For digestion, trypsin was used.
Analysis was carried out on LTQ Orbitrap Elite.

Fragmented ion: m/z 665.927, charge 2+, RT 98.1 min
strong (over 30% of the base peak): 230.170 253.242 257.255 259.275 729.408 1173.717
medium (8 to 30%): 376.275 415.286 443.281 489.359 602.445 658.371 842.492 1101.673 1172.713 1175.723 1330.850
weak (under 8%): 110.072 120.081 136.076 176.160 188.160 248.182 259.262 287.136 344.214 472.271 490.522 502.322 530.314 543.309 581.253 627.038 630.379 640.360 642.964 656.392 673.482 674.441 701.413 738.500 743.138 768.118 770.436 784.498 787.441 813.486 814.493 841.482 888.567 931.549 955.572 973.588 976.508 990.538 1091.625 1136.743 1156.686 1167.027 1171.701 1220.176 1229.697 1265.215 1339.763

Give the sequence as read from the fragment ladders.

Precursor (2+) at m/z 665.927: neutral mass 1329.839 Da.

y series, C-terminal end first, starting from the mass of water plus a proton (19.018):
y1 376.275: +357.257 = K(+229.16)
y2 489.359: +113.084 = L/I
y3 602.445: +113.086 = L/I
y4 673.482: +71.037 = A
y6 888.567: +215.085 = a mass that would fit N + T, or Q + S
From the last y ion up to MH+: 442.28 = a mass that would fit G + R, or N + V, after taking off the terminal +229.16

b ladder from the N-terminus, baseline proton = 1.007:
b 344.214: +343.207 = a mass that would fit N, or G + G, after taking off the terminal +229.16
b 443.281: +99.067 = V
b 530.314: +87.033 = S
b 658.371: +128.057 = Q
b 729.408: +71.037 = A
b 842.492: +113.084 = L/I
b 955.572: +113.080 = L/I
From the last b ion to the whole peptide (MH+ - H2O): 357.26 = K(+229.16)

These singly charged ions give only part of the sequence: (343.207 Da)VSQALLK(tmt). L is written for L/I.

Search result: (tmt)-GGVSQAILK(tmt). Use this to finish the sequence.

The gap of 343.207 is (tmt)-GG, calculated 343.206.
Whole peptide: calculated 1329.839 Da, measured 1329.839.

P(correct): 0.99
What each peak is: tag ion 230.17; SQA internal 287.14; b2 344.21; y1 376.28; a3 415.29; b3 443.28; y2 489.36; a4 502.32; b4 530.31; y3 602.45; a5 630.38; b5-H2O 640.36; b5 658.37; y4 673.48; a6 701.41; b6 729.41; a7 814.49; b7 842.49; y6 888.57; b8 955.57; prec 1330.85